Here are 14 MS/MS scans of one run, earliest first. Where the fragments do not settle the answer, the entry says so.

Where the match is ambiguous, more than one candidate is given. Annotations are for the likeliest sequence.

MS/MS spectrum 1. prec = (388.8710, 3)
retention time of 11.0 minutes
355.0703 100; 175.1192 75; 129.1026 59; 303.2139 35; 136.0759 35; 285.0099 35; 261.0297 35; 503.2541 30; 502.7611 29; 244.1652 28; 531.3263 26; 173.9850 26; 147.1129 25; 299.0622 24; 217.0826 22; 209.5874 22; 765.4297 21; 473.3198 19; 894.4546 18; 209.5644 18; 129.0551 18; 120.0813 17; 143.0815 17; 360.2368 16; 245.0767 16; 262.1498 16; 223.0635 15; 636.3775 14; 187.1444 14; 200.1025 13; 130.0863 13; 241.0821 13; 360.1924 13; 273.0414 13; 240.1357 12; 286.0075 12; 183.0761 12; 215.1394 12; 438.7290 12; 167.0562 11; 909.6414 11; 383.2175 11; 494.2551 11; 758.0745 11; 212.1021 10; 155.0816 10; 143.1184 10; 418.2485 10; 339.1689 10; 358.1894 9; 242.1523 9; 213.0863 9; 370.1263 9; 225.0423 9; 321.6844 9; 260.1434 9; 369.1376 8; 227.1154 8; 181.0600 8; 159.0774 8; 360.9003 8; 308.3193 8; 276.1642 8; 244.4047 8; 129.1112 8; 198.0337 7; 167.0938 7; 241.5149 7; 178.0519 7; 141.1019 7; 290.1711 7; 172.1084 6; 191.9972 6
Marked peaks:
y_1 175.1192
y_2 360.2368
y_3 473.3198
y_4 636.3775
y_5 765.4297
y_5²⁺ 383.2175
y_6 894.4546
b_2 143.0815
y_2-NH3²⁺ 172.1084
y_6-H2O²⁺ 438.7290
y_7-H2O²⁺ 502.7611
y_7-NH3²⁺ 503.2541
imm(Y) 136.0759
Putative IDs:
1. AAQEEYIK[Carbamidomethyl]R [70%]

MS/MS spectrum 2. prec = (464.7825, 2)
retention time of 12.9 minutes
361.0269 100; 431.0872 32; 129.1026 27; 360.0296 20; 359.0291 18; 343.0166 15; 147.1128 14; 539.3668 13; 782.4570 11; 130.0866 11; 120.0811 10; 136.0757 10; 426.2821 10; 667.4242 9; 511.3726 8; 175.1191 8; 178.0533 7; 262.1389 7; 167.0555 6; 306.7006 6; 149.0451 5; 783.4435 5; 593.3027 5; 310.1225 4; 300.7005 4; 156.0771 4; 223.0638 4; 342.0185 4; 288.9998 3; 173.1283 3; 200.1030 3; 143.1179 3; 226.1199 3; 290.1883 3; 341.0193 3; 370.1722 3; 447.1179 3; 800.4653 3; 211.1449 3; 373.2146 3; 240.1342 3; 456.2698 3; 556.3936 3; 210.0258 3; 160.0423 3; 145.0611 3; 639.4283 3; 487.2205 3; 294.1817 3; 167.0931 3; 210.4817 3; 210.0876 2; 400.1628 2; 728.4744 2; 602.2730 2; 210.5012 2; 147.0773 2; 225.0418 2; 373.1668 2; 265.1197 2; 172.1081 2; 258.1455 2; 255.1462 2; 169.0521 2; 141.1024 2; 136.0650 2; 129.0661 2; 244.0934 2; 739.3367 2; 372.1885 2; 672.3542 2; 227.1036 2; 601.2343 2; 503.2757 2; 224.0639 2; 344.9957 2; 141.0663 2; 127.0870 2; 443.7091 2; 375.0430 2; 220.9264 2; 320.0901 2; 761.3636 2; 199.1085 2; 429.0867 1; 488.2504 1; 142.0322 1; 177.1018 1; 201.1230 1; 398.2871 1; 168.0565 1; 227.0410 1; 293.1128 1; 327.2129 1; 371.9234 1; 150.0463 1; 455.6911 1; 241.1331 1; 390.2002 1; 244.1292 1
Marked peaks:
y_1 147.1128
y_2 262.1389
y_3 390.2002
y_4 503.2757
b_2 327.2129
b_3 426.2821
b_4 539.3668
b_5 667.4242
b_6 782.4570
y_1-H2O 129.1026
y_1-NH3 130.0866
y_2-H2O 244.1292
y_3-H2O 372.1885
y_3-NH3 373.1668
a_3 398.2871
a_4 511.3726
a_5 639.4283
prec-NH3²⁺ 456.2698
Putative IDs:
1. [Carbamidomethyl]-RLVIQDK [45%]

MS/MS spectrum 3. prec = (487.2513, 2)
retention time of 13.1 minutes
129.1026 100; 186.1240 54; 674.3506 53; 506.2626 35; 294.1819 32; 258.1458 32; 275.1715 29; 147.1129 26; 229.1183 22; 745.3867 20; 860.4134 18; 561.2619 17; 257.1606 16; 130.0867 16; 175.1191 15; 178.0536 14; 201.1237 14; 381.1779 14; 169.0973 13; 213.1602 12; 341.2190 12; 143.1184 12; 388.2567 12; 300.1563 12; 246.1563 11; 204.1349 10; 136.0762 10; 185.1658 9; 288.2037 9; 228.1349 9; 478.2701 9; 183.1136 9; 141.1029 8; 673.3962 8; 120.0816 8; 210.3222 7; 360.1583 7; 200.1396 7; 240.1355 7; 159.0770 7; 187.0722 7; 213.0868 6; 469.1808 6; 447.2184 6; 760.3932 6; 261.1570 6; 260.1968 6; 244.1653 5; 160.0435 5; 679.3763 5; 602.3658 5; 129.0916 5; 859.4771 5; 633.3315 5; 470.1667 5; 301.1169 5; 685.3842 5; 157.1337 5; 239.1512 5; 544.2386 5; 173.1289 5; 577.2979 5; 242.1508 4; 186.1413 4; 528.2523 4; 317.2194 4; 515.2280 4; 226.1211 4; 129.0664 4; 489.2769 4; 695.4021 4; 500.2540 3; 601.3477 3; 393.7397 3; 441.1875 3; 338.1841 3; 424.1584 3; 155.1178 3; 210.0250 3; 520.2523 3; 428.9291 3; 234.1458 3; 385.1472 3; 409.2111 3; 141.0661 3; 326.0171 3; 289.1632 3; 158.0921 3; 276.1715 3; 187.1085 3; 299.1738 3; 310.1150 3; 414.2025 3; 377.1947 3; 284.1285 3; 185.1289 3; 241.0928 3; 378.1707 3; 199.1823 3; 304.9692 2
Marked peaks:
y_1 147.1129
y_2 261.1570
y_3 447.2184
y_4 561.2619
y_5 674.3506
y_6 745.3867
y_7 860.4134
b_2 229.1183
b_3 300.1563
y_1-H2O 129.1026
y_1-NH3 130.0867
y_4-NH3 544.2386
a_2 201.1237
internal-ALN 299.1738
internal-LNE[Carbamidomethyl] 414.2025
Putative IDs:
1. IDALNE[Carbamidomethyl]NK [90%]

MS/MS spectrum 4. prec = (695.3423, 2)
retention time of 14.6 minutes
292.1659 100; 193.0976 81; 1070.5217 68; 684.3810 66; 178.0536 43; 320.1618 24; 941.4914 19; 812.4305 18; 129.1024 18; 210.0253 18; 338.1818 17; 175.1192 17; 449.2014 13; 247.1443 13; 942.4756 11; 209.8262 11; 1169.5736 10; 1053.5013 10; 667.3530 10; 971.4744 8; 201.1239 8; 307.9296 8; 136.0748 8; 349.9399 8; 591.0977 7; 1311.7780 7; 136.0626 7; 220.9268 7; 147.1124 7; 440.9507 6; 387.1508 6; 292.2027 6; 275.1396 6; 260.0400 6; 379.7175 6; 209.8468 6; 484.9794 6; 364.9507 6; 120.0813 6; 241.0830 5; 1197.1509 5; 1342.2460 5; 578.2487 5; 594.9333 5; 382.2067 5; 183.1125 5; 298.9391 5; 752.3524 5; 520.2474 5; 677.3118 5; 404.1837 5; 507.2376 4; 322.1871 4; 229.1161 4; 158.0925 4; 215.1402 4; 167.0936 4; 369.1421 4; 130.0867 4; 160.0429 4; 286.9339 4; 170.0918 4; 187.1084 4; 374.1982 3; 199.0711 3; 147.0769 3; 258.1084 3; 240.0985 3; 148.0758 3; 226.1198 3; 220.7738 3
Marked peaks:
y_1 175.1192
y_6 684.3810
y_7 812.4305
y_8 941.4914
y_9 1070.5217
y_10 1169.5736
b_2 320.1618
b_3 449.2014
b_4 578.2487
y_1-NH3 158.0925
y_6-NH3 667.3530
y_9-NH3 1053.5013
a_1 193.0976
a_2 292.1659
internal-QP 226.1198
internal-EQ-H2O 240.0985
internal-EQ 258.1084
internal-EEQ-H2O 369.1421
internal-PGNL 382.2067
internal-EEQ 387.1508
imm(Y) 136.0748
Putative IDs:
1. [Carbamidomethyl]-YVEEQPGNLQR [85%]

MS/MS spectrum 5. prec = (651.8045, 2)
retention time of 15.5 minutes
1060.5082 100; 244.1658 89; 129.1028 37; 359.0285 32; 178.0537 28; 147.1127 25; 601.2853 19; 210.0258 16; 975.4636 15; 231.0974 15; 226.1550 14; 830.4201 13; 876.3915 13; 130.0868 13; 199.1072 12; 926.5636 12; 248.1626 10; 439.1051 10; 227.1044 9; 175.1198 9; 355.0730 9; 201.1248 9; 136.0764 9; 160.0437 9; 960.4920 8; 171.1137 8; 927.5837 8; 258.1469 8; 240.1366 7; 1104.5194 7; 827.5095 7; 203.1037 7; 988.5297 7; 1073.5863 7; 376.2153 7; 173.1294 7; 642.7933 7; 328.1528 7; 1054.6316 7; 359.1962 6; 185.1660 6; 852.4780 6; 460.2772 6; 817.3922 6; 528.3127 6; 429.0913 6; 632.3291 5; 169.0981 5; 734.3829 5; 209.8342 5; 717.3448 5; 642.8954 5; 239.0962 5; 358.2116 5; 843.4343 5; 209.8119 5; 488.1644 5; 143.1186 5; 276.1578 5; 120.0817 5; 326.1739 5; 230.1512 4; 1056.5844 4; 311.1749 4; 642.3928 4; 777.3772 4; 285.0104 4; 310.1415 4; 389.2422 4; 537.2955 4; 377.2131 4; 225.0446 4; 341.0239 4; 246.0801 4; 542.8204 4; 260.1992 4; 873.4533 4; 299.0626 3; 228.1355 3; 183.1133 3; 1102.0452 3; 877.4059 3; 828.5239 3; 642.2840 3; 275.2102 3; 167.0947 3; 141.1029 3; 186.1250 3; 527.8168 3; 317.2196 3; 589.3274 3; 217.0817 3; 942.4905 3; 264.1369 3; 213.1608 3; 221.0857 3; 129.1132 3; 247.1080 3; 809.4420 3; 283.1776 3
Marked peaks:
y_1 147.1127
y_2 276.1578
y_3 389.2422
y_4 460.2772
y_5 589.3274
y_7 876.3915
y_8 975.4636
y_9 1104.5194
y_10²⁺ 601.2853
b_2 199.1072
b_3 328.1528
y_1-H2O 129.1028
y_1-NH3 130.0868
y_2-H2O 258.1469
b_3-H2O 310.1415
a_2 171.1137
prec-H2O²⁺ 642.7933
Putative IDs:
1. TPEVD[Carbamidomethyl]DEALEK [35%]
2. TPEVDD[Carbamidomethyl]EALEK [35%]
3. TPEVDDE[Carbamidomethyl]ALEK [5%]
Same sequence; the site is what is uncertain.

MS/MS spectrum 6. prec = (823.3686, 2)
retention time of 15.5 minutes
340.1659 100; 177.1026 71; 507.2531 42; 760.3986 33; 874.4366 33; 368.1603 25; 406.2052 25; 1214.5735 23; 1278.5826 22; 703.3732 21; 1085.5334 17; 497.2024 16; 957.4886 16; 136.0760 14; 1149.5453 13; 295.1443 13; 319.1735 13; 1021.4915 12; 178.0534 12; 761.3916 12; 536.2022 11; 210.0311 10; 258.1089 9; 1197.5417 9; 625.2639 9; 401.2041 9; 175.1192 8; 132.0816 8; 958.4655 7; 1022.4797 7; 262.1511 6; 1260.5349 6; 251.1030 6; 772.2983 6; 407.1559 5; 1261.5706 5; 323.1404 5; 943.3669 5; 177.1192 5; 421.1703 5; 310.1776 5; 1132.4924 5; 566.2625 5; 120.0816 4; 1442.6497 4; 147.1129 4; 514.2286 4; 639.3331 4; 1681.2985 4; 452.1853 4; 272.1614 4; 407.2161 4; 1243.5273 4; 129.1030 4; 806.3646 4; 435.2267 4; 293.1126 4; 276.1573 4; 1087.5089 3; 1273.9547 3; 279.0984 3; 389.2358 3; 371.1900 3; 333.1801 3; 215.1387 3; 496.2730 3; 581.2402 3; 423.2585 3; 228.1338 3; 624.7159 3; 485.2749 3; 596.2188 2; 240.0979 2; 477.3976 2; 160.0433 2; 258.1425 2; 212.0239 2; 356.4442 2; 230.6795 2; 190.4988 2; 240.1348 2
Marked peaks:
y_1 175.1192
y_2 262.1511
y_3 319.1735
y_4 406.2052
y_5 507.2531
y_7 703.3732
y_8 760.3986
y_9 874.4366
y_11 1149.5453
y_12 1278.5826
b_2 368.1603
b_3 497.2024
b_4 625.2639
b_5 772.2983
b_7 943.3669
y_11-CH4SO 1085.5334
y_11-NH3 1132.4924
y_11-H2O²⁺ 566.2625
y_12-CH4SO 1214.5735
a_1 177.1026
a_2 340.1659
internal-EQ-H2O 240.0979
internal-EQ 258.1089
internal-YE 293.1126
internal-YEQ 421.1703
imm(F) 120.0816
imm(Y) 136.0760
Putative IDs:
1. [Carbamidomethyl]-FYEQM[Oxidation]NGPVTSGSR [70%]

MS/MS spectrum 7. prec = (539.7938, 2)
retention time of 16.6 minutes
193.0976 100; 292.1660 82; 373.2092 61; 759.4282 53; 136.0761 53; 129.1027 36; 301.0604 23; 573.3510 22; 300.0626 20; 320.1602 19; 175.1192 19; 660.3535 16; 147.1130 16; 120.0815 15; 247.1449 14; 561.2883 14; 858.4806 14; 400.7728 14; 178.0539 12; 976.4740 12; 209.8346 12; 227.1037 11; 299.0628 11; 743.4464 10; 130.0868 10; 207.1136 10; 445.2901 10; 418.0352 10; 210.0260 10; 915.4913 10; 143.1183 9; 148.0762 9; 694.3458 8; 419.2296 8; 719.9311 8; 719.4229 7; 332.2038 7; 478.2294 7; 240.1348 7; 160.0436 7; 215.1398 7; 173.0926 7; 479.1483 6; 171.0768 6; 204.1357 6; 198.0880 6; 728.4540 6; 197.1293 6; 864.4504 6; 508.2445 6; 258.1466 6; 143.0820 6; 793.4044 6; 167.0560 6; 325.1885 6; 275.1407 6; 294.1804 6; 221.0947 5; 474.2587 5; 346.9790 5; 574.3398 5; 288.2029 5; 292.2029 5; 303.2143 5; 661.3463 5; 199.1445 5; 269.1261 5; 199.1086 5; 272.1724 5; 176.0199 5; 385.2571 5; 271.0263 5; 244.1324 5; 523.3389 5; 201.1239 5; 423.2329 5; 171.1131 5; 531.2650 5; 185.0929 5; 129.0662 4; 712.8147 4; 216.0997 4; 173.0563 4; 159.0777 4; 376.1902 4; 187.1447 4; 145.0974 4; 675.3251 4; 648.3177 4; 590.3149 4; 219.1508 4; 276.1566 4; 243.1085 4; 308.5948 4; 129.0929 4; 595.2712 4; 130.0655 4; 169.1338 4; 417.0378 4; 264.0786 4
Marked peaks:
y_1 147.1130
y_2 276.1566
y_3 373.2092
y_4 474.2587
y_5 561.2883
y_6 660.3535
y_7 759.4282
y_8 858.4806
b_1 221.0947
b_2 320.1602
b_3 419.2296
y_1-H2O 129.1027
y_1-NH3 130.0868
y_2-H2O 258.1466
a_1 193.0976
a_2 292.1660
internal-TP-CO 171.1131
internal-TP 199.1086
internal-VV 199.1445
internal-PE 227.1037
imm(Y) 136.0761
Putative IDs:
1. [Carbamidomethyl]-YVVVSTPEK [85%]

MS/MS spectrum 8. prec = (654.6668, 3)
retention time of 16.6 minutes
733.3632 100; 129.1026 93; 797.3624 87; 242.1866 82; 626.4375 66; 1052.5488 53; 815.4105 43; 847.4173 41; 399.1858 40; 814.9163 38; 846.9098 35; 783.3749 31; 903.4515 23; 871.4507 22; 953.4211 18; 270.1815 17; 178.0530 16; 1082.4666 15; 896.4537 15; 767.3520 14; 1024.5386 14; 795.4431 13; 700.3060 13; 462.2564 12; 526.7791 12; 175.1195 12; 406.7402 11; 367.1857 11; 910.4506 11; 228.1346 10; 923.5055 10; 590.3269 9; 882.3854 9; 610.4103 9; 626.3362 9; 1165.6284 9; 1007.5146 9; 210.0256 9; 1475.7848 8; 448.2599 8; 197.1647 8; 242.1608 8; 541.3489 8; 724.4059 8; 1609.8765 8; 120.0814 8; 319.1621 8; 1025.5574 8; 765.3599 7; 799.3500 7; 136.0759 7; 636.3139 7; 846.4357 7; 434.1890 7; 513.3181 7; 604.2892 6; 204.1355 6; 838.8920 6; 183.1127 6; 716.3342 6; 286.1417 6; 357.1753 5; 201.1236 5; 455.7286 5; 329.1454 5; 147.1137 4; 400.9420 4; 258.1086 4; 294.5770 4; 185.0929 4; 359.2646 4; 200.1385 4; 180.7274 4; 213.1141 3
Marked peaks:
y_1 175.1195
y_5 700.3060
y_6 797.3624
y_6²⁺ 399.1858
y_7 910.4506
y_7²⁺ 455.7286
y_14²⁺ 846.9098
y_15²⁺ 903.4515
b_2 270.1815
b_4 513.3181
b_6 724.4059
b_7 795.4431
b_8 923.5055
b_8²⁺ 462.2564
b_9 1052.5488
b_9²⁺ 526.7791
b_10 1165.6284
y_5-CH4SO 636.3139
y_6-CH4SO 733.3632
y_6-CH4SO²⁺ 367.1857
y_12-H2O²⁺ 716.3342
y_14-CH4SO²⁺ 814.9163
y_15-CH4SO²⁺ 871.4507
a_1 129.1026
a_2 242.1866
internal-LS-H2O 183.1127
internal-PS 185.0929
internal-LS 201.1236
internal-QE 258.1086
internal-AQE 329.1454
imm(Y) 136.0759
y_14²⁺ isotope 847.4173
Putative IDs:
1. [Carbamidomethyl]-VLSRPNAQELPSM[Oxidation]YQR [60%]

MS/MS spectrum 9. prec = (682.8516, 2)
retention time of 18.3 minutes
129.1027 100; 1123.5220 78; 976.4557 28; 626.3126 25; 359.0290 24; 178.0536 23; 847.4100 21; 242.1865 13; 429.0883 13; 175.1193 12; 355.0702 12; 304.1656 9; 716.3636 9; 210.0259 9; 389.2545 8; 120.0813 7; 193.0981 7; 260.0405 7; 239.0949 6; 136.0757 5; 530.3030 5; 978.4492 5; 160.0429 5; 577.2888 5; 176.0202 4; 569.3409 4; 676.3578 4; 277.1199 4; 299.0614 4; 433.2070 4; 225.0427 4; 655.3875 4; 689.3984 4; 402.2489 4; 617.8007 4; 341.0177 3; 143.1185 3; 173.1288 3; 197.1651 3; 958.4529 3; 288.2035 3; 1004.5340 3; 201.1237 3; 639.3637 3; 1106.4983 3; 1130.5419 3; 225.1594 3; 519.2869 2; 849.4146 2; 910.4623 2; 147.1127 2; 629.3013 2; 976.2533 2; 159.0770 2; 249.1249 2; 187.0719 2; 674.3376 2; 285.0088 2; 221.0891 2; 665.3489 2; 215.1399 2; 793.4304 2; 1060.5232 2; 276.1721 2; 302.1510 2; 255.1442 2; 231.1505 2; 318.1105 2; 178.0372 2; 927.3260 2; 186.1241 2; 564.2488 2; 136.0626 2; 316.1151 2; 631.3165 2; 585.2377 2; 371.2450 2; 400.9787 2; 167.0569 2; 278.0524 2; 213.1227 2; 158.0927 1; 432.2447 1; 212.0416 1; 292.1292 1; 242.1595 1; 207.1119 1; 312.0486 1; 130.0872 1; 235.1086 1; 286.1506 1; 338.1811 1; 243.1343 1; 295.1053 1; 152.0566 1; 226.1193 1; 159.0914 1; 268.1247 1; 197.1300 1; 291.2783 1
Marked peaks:
y_1 175.1193
y_2 288.2035
y_3 402.2489
y_4 530.3030
y_5 716.3636
y_6 847.4100
y_7 976.4557
y_8 1123.5220
y_9²⁺ 626.3126
b_2 242.1865
b_3 389.2545
y_1-NH3 158.0927
y_8-NH3 1106.4983
y_9-NH3²⁺ 617.8007
b_2-NH3 225.1594
b_3-H2O 371.2450
prec-NH3²⁺ 674.3376
imm(F) 120.0813
Putative IDs:
1. IKFEME[Carbamidomethyl]QNLR [75%]

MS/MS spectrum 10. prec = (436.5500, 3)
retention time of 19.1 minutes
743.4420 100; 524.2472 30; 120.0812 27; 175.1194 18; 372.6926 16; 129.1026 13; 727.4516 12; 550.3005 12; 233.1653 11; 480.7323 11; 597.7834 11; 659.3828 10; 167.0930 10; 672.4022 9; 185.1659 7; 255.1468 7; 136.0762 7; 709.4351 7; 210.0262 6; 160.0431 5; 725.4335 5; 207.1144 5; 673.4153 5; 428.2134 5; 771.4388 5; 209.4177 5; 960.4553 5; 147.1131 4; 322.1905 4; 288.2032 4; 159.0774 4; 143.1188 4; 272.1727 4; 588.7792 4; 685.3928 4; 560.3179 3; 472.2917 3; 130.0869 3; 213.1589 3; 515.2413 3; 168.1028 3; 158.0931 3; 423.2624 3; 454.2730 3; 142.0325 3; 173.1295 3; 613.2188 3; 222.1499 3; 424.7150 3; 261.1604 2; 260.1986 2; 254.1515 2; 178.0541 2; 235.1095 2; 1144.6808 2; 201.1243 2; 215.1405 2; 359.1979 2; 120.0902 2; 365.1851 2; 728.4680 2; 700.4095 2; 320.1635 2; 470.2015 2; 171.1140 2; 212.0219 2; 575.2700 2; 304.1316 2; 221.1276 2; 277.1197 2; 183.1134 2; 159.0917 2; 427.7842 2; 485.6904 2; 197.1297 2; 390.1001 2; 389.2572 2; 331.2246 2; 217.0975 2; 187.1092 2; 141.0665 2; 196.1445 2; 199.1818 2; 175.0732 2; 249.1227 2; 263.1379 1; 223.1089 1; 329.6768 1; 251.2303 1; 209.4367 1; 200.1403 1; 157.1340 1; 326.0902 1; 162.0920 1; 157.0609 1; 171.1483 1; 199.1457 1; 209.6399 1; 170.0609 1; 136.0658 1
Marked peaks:
y_1 175.1194
y_2 322.1905
y_4 550.3005
y_5²⁺ 372.6926
y_7 960.4553
y_7²⁺ 480.7323
y_8²⁺ 524.2472
y_9²⁺ 597.7834
b_2 261.1604
y_1-NH3 158.0931
y_6-H2O²⁺ 428.2134
y_8-H2O²⁺ 515.2413
y_9-H2O²⁺ 588.7792
a_2 233.1653
imm(F) 120.0812
Putative IDs:
1. IFSSEH[Carbamidomethyl]DIFR [75%]

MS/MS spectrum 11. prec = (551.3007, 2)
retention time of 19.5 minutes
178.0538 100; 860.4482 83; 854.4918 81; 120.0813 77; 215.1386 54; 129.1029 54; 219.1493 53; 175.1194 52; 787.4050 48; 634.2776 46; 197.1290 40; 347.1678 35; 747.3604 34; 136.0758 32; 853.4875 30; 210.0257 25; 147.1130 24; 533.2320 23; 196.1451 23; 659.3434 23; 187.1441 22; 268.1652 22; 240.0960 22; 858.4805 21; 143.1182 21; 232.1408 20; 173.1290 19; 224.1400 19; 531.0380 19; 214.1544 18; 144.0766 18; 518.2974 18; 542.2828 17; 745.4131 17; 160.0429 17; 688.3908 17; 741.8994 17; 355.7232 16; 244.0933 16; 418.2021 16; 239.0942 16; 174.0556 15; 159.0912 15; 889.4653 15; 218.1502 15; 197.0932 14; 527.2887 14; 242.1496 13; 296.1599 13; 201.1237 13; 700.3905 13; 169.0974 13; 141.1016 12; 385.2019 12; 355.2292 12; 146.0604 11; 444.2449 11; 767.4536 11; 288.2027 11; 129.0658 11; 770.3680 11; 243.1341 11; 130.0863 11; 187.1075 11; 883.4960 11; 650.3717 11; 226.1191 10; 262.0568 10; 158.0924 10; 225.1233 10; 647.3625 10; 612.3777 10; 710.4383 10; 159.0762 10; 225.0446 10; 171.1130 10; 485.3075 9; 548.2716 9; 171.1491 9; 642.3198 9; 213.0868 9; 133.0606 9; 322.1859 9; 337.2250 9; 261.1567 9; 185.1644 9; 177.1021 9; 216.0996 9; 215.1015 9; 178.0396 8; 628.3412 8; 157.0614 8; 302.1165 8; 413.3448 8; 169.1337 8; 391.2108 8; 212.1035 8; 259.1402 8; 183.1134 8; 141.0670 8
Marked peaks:
y_1 175.1194
y_2 347.1678
y_4 533.2320
y_5 634.2776
y_6 747.3604
y_7 860.4482
b_2 242.1496
b_3 355.2292
y_1-NH3 158.0924
b_2-H2O 224.1400
b_2-NH3 225.1233
b_3-H2O 337.2250
a_2 214.1544
Putative IDs:
1. QLLLTADD[Carbamidomethyl]R [75%]

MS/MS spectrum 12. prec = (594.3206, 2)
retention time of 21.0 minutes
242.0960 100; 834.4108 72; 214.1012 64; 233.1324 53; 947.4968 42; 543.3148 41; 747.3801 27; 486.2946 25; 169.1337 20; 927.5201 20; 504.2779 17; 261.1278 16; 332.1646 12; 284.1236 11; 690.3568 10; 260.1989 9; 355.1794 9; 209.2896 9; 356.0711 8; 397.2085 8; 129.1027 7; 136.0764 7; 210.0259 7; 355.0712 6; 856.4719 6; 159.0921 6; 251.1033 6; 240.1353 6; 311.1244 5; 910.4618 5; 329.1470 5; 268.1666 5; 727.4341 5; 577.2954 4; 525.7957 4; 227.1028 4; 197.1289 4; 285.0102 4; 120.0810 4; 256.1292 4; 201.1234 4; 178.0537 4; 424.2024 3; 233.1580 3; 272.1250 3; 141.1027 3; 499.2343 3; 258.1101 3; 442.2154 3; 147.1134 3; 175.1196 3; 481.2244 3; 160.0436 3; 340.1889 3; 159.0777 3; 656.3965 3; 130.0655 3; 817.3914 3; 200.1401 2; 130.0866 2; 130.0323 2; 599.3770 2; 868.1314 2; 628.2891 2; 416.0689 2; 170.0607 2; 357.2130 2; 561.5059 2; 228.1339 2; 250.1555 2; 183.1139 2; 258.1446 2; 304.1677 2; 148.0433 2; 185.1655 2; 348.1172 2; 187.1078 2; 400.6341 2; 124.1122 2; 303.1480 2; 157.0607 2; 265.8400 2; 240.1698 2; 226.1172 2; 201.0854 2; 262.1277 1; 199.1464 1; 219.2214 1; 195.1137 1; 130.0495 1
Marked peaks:
y_1 147.1134
y_2 260.1989
y_4 543.3148
y_5 656.3965
y_6 727.4341
y_7 856.4719
y_8 927.5201
b_2 261.1278
b_3 332.1646
y_1-H2O 129.1027
y_1-NH3 130.0866
b_2-CH4SO 197.1289
b_3-CH4SO 268.1666
b_4-CH4SO 397.2085
a_2 233.1324
a_3 304.1677
internal-AEA 272.1250
Putative IDs:
1. M[Oxidation]IAEAIPE[Carbamidomethyl]LK [70%]

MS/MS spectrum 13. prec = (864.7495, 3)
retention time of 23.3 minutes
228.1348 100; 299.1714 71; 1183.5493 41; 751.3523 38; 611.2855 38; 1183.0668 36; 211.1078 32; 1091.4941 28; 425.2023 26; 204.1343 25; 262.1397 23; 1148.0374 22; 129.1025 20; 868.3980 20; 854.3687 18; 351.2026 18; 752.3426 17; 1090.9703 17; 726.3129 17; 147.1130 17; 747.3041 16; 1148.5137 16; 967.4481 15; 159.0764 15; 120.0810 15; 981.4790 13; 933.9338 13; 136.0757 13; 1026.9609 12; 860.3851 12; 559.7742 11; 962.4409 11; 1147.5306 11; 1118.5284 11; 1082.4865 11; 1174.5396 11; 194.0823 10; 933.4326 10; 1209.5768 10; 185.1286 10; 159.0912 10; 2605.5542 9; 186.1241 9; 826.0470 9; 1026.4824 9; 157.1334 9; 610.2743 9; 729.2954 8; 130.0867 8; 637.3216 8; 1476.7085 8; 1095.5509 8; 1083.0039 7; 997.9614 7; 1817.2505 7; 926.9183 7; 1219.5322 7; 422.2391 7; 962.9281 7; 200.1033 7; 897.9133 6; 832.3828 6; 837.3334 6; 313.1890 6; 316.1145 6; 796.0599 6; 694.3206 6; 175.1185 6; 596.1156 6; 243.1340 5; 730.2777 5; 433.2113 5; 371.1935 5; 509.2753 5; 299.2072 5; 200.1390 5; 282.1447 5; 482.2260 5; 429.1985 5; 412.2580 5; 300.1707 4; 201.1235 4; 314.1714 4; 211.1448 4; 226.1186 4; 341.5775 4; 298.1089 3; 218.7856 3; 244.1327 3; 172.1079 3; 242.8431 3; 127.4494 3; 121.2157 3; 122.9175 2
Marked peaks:
y_1 147.1130
y_2 262.1397
y_3 425.2023
y_4 611.2855
y_5 726.3129
y_6 854.3687
y_7 967.4481
y_8 1095.5509
y_9 1209.5768
y_14²⁺ 897.9133
y_15²⁺ 933.4326
y_16²⁺ 997.9614
y_17²⁺ 1090.9703
y_18²⁺ 1147.5306
y_19²⁺ 1183.0668
b_2 228.1348
b_3 299.1714
b_4 412.2580
b_9 1026.4824
y_1-H2O 129.1025
y_1-NH3 130.0867
y_2-H2O 244.1327
y_6-NH3 837.3334
y_13-NH3²⁺ 832.3828
y_17-NH3²⁺ 1082.4865
y_19-NH3²⁺ 1174.5396
b_2-NH3 211.1078
b_3-NH3 282.1447
a_2 200.1390
internal-AL-CO 157.1334
internal-QA-CO 172.1079
internal-AL 185.1286
internal-QA 200.1033
internal-LE 243.1340
internal-QAL 313.1890
internal-E[Carbamidomethyl]E 316.1145
internal-ALE[Carbamidomethyl] 371.1935
internal-LE[Carbamidomethyl]E 429.1985
imm(Y) 136.0757
imm(W) 159.0912
y_15²⁺ isotope 933.9338
y_18²⁺ isotope 1148.0374
Putative IDs:
1. VQALE[Carbamidomethyl]EANNDLENKIQDWYDK [70%]
2. VQALEE[Carbamidomethyl]ANNDLENKIQDWYDK [5%]
Same sequence; the site is what is uncertain.

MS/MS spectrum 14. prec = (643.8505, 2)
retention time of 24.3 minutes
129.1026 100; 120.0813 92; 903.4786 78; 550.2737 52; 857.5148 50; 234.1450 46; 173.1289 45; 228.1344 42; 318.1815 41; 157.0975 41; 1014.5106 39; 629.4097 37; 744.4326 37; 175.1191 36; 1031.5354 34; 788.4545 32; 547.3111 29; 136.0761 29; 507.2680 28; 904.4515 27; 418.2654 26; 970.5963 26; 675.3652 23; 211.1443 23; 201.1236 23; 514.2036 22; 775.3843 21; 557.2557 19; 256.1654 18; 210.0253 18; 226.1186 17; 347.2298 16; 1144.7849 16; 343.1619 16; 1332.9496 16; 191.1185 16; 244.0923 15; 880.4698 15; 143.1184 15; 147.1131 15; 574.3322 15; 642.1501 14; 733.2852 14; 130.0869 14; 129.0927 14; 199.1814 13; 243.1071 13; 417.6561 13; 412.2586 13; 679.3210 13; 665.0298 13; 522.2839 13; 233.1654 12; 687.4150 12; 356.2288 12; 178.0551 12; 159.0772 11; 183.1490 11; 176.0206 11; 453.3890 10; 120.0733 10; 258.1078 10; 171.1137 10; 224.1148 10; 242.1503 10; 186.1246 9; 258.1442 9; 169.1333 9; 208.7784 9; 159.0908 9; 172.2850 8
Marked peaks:
y_1 147.1131
y_2 234.1450
y_3 347.2298
y_4 418.2654
y_5 547.3111
y_6 675.3652
y_7 788.4545
y_8 903.4786
y_9 1031.5354
b_2 157.0975
b_3 256.1654
y_1-NH3 130.0869
y_9-NH3 1014.5106
y_9-H2O²⁺ 507.2680
a_2 129.1026
internal-VQD 343.1619
Putative IDs:
1. GVVQDLQQ[Deamidated]AISK [95%]
2. GVVQDLQ[Deamidated]QAISK [5%]
Same sequence; the site is what is uncertain.

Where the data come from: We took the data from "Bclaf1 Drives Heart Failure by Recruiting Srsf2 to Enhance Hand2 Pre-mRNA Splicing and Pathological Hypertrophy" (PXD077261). The sample was obtained from Mus musculus. Recorded for this sample: extract: gel band, in-gel tryptic digest. Protease used: trypsin. The measurements used Q Exactive as the mass spectrometer and HCD for fragmentation.